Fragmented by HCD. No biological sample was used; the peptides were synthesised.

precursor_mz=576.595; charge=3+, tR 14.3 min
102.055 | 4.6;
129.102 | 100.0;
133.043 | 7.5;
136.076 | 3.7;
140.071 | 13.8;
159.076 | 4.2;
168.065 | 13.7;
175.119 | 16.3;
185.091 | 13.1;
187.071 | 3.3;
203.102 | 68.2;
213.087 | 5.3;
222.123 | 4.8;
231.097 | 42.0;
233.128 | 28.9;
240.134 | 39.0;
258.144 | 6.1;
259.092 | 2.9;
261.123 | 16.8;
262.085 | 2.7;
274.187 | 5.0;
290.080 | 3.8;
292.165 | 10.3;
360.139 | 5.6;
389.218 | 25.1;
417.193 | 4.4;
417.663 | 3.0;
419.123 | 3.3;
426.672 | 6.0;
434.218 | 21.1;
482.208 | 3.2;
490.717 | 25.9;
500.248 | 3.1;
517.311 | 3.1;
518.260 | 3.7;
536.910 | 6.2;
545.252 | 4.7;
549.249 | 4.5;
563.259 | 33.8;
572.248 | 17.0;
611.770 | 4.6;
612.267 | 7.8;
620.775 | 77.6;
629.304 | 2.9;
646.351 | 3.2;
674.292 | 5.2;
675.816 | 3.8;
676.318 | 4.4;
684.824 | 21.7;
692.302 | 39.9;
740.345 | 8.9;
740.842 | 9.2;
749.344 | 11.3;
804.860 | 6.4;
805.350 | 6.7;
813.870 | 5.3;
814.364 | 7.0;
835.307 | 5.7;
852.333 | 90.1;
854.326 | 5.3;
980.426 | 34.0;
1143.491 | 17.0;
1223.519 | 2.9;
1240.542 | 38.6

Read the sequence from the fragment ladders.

The precursor's neutral mass is 1726.763 Da, given m/z 576.595 and charge 3+.

y series (read from the C-terminus; start 19.018, water plus a proton):
y1 175.119: +156.101 = R
y2 274.187: +99.068 = V
y3 434.218: +160.031 = C(+57.02)
y4 563.259: +129.041 = E
y5 692.302: +129.043 = E
y6 852.333: +160.031 = C(+57.02)
y7 980.426: +128.093 = K
y8 1143.491: +163.065 = Y
y9 1240.542: +97.051 = P
Subtract the last y ion from the whole peptide (MH+): 487.23 = a gap, not read here

b series, read from the N-terminus, starting from a proton (1.007):
b2 231.097: +230.090 = a gap that fits E + T, or M + V (order open)
b3 360.139: +129.042 = E

Joining the ladders at b 360.139 and y 1240.542: 128.10 = K

From these steps alone: [230.090 Da]EKPYKC[+57.0215]EEC[+57.0215]VR.

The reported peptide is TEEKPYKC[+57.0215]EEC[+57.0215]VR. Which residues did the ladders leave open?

TE weighs 230.090, for the gap of 230.090.
Its calculated mass is 1726.765 Da, and the precursor gives 1726.763.

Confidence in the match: 99%
Annotated peaks:
175.119	y1 +R
274.187	y2 +V
434.218	y3 +C[+57.0215]
563.259	y4 +E
692.302	y5 +E
852.333	y6 +C[+57.0215]
426.672	y6^2
980.426	y7 +K
490.717	y7^2
1143.491	y8 +Y
572.248	y8^2
1240.542	y9 +P
620.775	y9^2
684.824	y10^2 +K
749.344	y11^2 +E
813.870	y12^2 +E
231.097	b2 +TE
360.139	b3 +E
417.193	y3-17
545.252	y4-18
674.292	y5-18
835.307	y6-17
417.663	y6-18^2
482.208	y7-17^2
1223.519	y9-17
611.770	y9-18^2
612.267	y9-17^2
675.816	y10-18^2
740.345	y11-18^2
804.860	y12-18^2
805.350	y12-17^2
213.087	b2-18
203.102	a2
233.128	int. PY-28
240.134	int. EK-18
258.144	int. EK
259.092	int. EE
261.123	int. PY
262.085	int. C[+57.0215]E-28
290.080	int. C[+57.0215]E
292.165	int. YK
389.218	int. KPY
419.123	int. C[+57.0215]EE
517.311	int. KPYK
518.260	int. EKPY
549.249	int. PYKC[+57.0215]
102.055	immonium E
133.043	immonium C(cam)
136.076	immonium Y
676.318	y10-18^2 13C
740.842	y11-18^2 13C